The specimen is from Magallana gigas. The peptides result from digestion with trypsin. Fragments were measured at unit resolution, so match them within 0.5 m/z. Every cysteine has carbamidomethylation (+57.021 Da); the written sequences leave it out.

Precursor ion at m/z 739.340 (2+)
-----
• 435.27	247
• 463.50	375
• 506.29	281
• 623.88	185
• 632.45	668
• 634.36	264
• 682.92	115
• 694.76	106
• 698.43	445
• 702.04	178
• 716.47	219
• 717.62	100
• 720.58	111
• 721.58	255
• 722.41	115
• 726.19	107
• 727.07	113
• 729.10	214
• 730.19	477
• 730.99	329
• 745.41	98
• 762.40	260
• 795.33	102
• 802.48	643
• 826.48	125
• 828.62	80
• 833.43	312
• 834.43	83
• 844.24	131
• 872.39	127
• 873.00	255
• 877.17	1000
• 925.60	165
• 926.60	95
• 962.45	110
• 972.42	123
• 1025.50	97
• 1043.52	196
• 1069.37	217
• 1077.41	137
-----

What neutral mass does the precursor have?
1476.665 Da; that is (m/z − 1.00728) times 2.

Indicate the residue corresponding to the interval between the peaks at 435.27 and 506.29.
Here the gap is 71.02, a match for alanine (A) with its residue mass of 71.04.

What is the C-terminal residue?
K, lysine.

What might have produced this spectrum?
LTWDEAQQACQK
P(correct): 99%

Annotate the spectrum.
y3	435.27
y4	506.29
y5	634.36
y6	762.40
y7	833.43
y8	962.45
y9	1077.41
y10^2+	632.45
y11^2+	682.92
b6	716.47
b8	972.42
b9	1043.52
y6-NH3	745.41
b6-H2O	698.43
b7-H2O	826.48
b9-H2O	1025.50
precursor-H2O^2+	730.19
b6 M+1	717.62
y7 M+1	834.43